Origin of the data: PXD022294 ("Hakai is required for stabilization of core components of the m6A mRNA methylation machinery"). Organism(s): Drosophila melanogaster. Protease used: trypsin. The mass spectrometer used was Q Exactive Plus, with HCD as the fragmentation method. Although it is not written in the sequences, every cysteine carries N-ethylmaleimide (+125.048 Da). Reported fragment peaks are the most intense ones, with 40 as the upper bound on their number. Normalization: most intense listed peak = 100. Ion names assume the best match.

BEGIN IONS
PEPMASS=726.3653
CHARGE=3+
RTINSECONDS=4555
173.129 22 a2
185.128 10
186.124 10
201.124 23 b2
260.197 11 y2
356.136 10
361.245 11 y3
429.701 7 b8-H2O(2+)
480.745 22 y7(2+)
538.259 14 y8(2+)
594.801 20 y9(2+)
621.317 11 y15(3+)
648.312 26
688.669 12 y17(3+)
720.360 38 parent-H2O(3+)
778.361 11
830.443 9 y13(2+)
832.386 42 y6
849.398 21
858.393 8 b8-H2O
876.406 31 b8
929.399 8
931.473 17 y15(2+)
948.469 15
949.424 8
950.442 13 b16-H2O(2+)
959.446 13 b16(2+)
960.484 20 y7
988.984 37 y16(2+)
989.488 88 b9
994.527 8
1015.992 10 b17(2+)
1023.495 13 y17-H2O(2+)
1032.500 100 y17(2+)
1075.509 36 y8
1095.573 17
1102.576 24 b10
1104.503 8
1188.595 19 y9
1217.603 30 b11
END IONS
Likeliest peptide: ISDSDRTTILDKCNETIK
Reliability: secure, 99%
Modified residues: only the fixed ones; Elemental formula: C90H153N25O35S; Calculated mass: 2176.0682 Da; Mass error: +2.7 ppm; Share of listed intensity explained: 82%; Cleavages seen: 12 of 17; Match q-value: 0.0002; Protein: Heat shock 70 kDa protein cognate 4 (Hsc70-4, P11147); Protein positions: 562-579; Taxon: Drosophila melanogaster; Residues the ladder does not order: S4-D5, R6-T8, C13-E15